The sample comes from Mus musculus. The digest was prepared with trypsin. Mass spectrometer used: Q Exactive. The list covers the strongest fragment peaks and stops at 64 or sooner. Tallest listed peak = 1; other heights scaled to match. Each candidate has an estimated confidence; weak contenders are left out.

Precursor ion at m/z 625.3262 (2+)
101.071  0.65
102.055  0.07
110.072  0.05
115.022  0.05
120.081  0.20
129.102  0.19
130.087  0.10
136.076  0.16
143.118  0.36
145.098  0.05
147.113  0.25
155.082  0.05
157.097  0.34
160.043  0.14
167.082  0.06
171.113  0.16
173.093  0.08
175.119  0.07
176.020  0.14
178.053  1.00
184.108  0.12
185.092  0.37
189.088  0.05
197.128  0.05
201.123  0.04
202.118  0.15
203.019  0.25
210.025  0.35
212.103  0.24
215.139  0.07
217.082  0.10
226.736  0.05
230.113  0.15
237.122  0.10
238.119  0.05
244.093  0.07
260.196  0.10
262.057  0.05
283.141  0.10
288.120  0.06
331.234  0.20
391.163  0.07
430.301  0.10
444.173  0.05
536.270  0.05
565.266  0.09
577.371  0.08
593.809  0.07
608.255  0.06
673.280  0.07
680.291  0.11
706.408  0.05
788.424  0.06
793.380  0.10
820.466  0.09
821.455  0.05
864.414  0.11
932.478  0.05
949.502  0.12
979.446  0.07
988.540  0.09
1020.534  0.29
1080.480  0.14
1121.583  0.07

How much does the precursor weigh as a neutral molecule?
Evaluating 2 × (m/z − 1.00728) gives 1248.638 Da.

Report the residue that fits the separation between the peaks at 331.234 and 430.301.
Gap 99.067: valine (V), residue mass 99.068.

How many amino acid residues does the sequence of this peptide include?
Residues: 11.

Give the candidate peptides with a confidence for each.
[+57.0215]-ATAENEFVALK (probable)

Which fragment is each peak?
101.071 = a1 | 102.055 = Imm-E | 120.081 = Imm-F | 129.102 = y1-H2O | 130.087 = y1-NH3 | 147.113 = y1 | 202.118 = a2 | 212.103 = b2-H2O | 230.113 = b2 | 260.196 = y2 | 283.141 = b3-H2O | 331.234 = y3 | 391.163 = int(NEF) | 430.301 = y4 | 444.173 = int(AENE) | 577.371 = y5 | 673.280 = b6 | 706.408 = y6 | 820.466 = y7 | 932.478 = y8-NH3 | 949.502 = y8 | 1020.534 = y9 | 1121.583 = y10

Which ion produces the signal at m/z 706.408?
m/z 706.408 is labelled y6, which refers to the last 6 residues (EFVALK), charge 1+.

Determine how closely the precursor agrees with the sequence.
Compared with the calculated m/z (625.3248), the error amounts to +2.3 ppm.

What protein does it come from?
Keratin, type II cuticular Hb1 (Krt81, Q9ERE2), residues 202 to 212; it is shared, with other genes numbering 2.